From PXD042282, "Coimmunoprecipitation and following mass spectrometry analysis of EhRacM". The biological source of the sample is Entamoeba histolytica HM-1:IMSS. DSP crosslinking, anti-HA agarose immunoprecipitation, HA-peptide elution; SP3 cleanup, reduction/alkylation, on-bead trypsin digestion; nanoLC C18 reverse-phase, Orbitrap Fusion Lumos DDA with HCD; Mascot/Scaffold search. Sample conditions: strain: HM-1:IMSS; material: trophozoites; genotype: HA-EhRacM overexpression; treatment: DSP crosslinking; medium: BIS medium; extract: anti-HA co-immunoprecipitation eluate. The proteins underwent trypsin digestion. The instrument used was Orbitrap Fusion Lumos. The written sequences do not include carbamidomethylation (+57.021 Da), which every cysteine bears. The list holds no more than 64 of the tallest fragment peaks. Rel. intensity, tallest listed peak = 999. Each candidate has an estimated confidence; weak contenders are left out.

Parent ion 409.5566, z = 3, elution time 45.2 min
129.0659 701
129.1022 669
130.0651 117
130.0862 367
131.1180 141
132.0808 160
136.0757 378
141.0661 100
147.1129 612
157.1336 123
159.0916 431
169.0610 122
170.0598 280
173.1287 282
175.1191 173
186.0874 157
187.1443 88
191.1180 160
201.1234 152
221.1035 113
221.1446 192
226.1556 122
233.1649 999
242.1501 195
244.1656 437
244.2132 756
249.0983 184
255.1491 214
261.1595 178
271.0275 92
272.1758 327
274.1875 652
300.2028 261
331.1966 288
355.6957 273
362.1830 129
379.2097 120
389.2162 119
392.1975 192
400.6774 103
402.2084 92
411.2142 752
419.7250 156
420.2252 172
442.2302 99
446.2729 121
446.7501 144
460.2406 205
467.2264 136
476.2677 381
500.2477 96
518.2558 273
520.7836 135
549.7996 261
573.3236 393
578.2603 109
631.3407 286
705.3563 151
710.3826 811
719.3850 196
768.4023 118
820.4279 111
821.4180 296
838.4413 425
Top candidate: GAFIQHLESPK - 0.99
Theoretical neutral mass: 1225.6455 Da | Matched intensity: 46% | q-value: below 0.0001 | Protein match: Uncharacterized protein (EHI_178650, C4LUS9) | Position in protein: 302-312 | Protein's organism: Entamoeba histolytica | Neutral mass: 1225.648 Da
Peak identities: 129.0659 (b2) | 129.1022 (y1-18) | 130.0862 (y1-17) | 147.1129 (y1) | 226.1556 (y2-18) | 244.1656 (y2) | 331.1966 (y3) | 355.6957 (y6^2) | 379.2097 (IQH internal) | 389.2162 (b4) | 411.2142 (y7-17^2) | 419.7250 (y7^2) | 442.2302 (y4-18) | 460.2406 (y4) | 467.2264 (HLES internal) | 476.2677 (y8^2) | 500.2477 (b5-17) | 549.7996 (y9^2) | 573.3236 (y5) | 710.3826 (y6) | 820.4279 (y7-18) | 821.4180 (y7-17) | 838.4413 (y7)